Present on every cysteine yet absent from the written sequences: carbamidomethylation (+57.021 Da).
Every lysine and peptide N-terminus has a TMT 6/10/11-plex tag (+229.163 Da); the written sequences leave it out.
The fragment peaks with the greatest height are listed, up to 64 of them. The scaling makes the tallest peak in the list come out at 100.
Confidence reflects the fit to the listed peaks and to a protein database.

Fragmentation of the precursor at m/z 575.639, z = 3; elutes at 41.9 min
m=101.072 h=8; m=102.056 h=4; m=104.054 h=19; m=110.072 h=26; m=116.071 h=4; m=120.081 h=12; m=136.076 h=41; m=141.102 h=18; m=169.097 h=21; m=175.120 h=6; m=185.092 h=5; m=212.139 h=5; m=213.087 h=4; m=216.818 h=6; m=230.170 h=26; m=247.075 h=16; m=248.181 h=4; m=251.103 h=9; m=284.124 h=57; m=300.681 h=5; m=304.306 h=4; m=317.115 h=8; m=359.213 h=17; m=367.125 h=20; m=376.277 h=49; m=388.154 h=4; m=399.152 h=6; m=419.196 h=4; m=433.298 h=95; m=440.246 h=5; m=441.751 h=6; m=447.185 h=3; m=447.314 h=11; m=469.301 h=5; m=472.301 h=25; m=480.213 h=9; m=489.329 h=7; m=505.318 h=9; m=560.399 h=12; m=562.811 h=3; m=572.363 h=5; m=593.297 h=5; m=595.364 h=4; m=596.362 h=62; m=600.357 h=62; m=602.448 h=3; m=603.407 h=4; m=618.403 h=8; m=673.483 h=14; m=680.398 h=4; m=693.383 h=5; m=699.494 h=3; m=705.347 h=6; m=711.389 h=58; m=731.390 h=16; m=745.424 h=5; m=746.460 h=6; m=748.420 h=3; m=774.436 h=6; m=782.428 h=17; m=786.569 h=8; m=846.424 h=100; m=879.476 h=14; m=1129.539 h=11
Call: ELQMDPADYGK, very strong
Modified residues: only the fixed ones; Calculated mass: 1723.8857 Da; Backbone bonds with an ion: 10 of 10; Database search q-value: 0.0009; Residues the ladder does not order: none
Peak identities: 846.424 = b5; 433.298 = y2; 600.357 = b3; 596.362 = y3; 711.389 = y4; 284.124 = DPA internal; 376.277 = y1; 136.076 = imm. Y; 230.170 = whole tag; 472.301 = b2; 169.097 = PA internal; 104.054 = imm. M; 141.102 = PA-CO internal; 359.213 = b1; 782.428 = y5; 731.390 = b4; 247.075 = MD internal; 879.476 = y6; 1129.539 = b8; 101.072 = imm. Q; 399.152 = DPAD internal; 440.246 = y6++; 693.383 = y4-H2O; 185.092 = DP-CO internal; 572.363 = a3; 213.087 = DP internal; 102.056 = imm. E

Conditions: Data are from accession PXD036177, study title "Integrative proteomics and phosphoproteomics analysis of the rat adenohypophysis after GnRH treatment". The sample comes from Rattus norvegicus. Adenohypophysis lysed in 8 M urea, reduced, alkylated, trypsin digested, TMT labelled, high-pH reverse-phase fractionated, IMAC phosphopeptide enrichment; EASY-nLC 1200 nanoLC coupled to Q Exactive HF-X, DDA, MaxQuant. Recorded for this sample: material: adenohypophysis; multiplexed conditions: negative control and GnRH (gonadorelin) treated. enzyme=trypsin. Fragmentation mode: HCD.